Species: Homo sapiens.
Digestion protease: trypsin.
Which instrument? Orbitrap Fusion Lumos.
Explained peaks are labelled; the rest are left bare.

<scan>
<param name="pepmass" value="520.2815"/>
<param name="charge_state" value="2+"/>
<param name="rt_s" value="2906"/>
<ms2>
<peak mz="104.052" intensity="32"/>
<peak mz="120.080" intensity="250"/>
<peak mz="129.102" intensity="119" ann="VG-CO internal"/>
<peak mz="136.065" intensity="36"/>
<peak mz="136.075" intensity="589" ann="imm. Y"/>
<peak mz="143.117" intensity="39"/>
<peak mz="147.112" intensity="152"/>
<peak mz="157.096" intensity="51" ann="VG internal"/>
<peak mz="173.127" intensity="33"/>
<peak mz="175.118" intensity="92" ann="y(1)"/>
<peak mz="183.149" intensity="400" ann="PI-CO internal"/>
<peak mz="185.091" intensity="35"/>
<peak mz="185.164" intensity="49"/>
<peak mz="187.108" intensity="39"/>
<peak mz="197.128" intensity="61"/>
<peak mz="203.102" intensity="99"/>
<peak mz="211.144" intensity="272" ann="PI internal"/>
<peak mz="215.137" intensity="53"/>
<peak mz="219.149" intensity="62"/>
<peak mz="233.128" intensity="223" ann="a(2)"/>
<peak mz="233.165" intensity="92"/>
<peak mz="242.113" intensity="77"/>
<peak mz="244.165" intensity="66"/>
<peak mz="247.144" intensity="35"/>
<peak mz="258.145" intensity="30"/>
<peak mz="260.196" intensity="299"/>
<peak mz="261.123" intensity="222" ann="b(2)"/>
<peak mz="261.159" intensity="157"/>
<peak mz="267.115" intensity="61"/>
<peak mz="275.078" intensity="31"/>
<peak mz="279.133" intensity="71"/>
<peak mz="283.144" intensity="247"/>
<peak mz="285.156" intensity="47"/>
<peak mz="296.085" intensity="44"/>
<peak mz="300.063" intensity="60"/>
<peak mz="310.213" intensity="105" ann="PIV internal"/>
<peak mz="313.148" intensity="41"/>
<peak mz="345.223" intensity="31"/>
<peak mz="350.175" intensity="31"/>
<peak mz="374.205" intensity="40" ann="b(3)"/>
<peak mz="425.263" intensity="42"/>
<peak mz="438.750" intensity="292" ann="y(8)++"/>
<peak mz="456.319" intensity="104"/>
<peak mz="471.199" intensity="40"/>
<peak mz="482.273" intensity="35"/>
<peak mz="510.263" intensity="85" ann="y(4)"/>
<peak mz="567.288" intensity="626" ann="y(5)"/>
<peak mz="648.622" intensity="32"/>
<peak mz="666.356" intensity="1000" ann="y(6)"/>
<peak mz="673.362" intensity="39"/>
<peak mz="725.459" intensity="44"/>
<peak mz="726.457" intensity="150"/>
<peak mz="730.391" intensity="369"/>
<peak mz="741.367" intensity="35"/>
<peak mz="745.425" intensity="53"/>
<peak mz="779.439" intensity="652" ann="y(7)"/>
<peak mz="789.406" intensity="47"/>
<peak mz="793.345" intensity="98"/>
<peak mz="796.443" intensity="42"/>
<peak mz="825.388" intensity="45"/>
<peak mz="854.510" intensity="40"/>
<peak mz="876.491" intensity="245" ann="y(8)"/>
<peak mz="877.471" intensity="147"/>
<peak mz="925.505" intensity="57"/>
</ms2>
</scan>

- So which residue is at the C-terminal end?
  R (arginine).

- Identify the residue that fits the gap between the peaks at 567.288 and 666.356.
  The gap amounts to 99.068; the matching residue is valine (V) at residue mass 99.068.

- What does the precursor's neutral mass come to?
  1038.548 Da, the result of (m/z minus 1.00728) times 2.

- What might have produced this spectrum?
  YPIVGYTAR
Confidence: 0.99

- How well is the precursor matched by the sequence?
  m/z (calc) = 520.2822; error = -1.3 ppm.

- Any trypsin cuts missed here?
  None present.